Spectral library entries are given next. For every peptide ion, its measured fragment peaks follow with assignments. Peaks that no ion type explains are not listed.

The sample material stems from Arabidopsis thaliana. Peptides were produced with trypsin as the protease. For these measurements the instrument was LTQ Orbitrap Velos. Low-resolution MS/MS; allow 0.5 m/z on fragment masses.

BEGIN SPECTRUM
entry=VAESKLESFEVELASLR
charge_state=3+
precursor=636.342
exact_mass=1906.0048
(288.42 18) y2+
(357.25 20) y3-H2O+
(375.20 77) y3+
(376.18 10) y3+ 13C
(387.21 16) b4+
(394.51 11) y7++
(446.28 94) y4+
(447.27 33) y4+ 13C
(458.88 21) y8++
(559.40 78) y5+
(560.69 55) b10++
(666.03 22) b12-H2O++
(675.11 99) b12++
(688.53 56) y6+
(689.58 31) y6+ 13C
(731.27 44) b13++
(757.54 36) b7+
(767.18 100) b14++
(804.73 29) y14++
(810.41 16) b15++
(916.69 79) y8+
(917.61 31) y8+ 13C
END SPECTRUM
Reliability: confident, 99%

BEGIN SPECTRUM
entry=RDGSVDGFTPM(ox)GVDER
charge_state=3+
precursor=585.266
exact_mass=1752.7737
(272.15 8) b2+
(304.13 33) y2+
(410.26 76) y7++
(417.55 13) b8++
(419.13 10) y3+
(459.34 29) b9-H2O++
(460.84 21) y8++
(468.18 60) b9++
(579.23 100) precursor-H2O+++
(630.38 9) b6+
(668.26 7) b13++
(716.95 53) b14-H2O++
(722.33 12) y6+
(723.37 5) y6+ 13C
(733.01 9) y14-H2O++
(819.38 49) y7+
(820.36 24) y7+ 13C
(834.39 11) b8+
(835.46 6) b8+ 13C
(917.40 4) b9-H2O+
(920.39 6) y8+
(921.31 3) y8+ 13C
(935.35 24) b9+
(936.40 9) b9+ 13C
END SPECTRUM
Reliability: confident, 99%

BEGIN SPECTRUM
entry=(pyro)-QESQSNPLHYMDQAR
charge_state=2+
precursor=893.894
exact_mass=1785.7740
(374.34 74) y3+
(375.40 10) y3+ 13C
(438.26 10) b4-H2O+
(456.20 22) b4+
(489.37 31) y4+
(490.25 13) y4+ 13C
(525.38 8) b5-H2O+
(543.30 10) b5+
(620.45 35) y5+
(621.36 11) y5+ 13C
(639.40 18) b6-H2O+
(754.53 15) b7+
(774.25 15) y13++
(783.46 78) y6+
(784.46 11) y6+ 13C
(849.45 22) b8-H2O+
(920.48 60) y7+
(921.53 23) y7+ 13C
(1004.61 21) b9+
(1033.52 10) y8+
(1130.56 100) y9+
(1131.63 33) y9+ 13C
(1167.64 39) b10+
(1168.71 10) b10+ 13C
(1298.63 28) b11+
(1313.76 11) y11-H2O+
(1413.72 37) b12+
(1414.75 32) b12+ 13C
(1541.65 7) b13+
END SPECTRUM
Reliability: confident, 99%

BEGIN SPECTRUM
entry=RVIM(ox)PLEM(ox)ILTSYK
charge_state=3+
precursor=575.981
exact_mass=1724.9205
(258.86 9) b4++
(307.19 8) b5++
(363.69 10) b6++
(369.35 5) b3+
(397.25 6) y3+
(419.35 4) b7-H2O++
(428.31 9) b7++
(436.50 8) y7++
(498.32 17) y4+
(501.96 20) b8++
(516.35 40) b4+
(557.27 39) y9++
(558.35 100) b9++
(611.37 21) y5+
(614.81 17) b10++
(665.68 27) b11++
(781.60 7) b13-H2O++
(790.37 5) b13++
(855.54 4) b7+
(871.64 15) y7+
(872.62 4) y7+ 13C
(1000.64 22) y8+
(1001.65 9) y8+ 13C
(1002.61 3) b8+
(1115.79 2) b9+
END SPECTRUM
Reliability: confident, 99%

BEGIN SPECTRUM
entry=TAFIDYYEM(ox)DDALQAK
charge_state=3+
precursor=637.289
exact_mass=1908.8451
(218.15 7) y2+
(320.08 8) b3+
(346.18 15) y3+
(405.26 8) a4+
(433.28 17) b4+
(437.79 9) b7++
(454.27 31) y8++
(459.24 26) y4+
(502.31 15) b8++
(509.60 9) y9-H2O++
(518.82 38) y9++
(530.28 23) y5+
(531.16 8) y5+ 13C
(548.37 16) b5+
(591.32 27) y10-H2O++
(600.45 61) y10++
(681.82 20) y11++ or b11-H2O++
(711.24 48) b6+
(712.29 19) b6+ 13C
(726.46 30) b12++
(739.19 32) y12++
(760.29 54) y7+
(761.30 21) y7+ 13C
(782.64 31) b13++
(795.98 23) y13++
(847.04 15) b14++
(869.63 100) y14++
(874.38 22) b7+
(875.41 14) b7+ 13C
(882.27 26) b15++
(907.45 24) y8+
(1003.46 15) b8+
(1019.43 4) y9-NH3+
(1036.43 6) y9+
(1037.52 4) y9+ 13C
(1451.64 8) b12+
END SPECTRUM
Reliability: confident, 99%